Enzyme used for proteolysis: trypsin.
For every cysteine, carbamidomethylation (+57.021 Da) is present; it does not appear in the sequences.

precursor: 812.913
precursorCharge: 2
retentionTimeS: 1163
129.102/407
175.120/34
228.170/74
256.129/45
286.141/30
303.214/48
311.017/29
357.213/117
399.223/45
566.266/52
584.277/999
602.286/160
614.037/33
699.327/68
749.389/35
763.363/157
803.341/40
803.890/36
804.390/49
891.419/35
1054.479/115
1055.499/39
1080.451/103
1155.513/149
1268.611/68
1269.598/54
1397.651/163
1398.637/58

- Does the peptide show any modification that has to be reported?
  No.

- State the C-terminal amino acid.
  Lysine [K].

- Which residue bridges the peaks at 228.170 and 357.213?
  Taking the difference yields 129.043, in agreement with glutamate (E), residue mass 129.043.

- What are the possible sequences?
  1) VKELTYQSEEDRK (firm)

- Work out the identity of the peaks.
  129.102 (y1-H2O); 228.170 (b2); 303.214 (y2); 357.213 (b3); 699.327 (y11++); 763.363 (y6); 804.390 (p-NH3++); 891.419 (y7); 1054.479 (y8); 1155.513 (y9); 1268.611 (y10); 1397.651 (y11)

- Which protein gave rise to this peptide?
  Myosin-3 (MYH3, P11055, Homo sapiens), residues 1848 to 1860.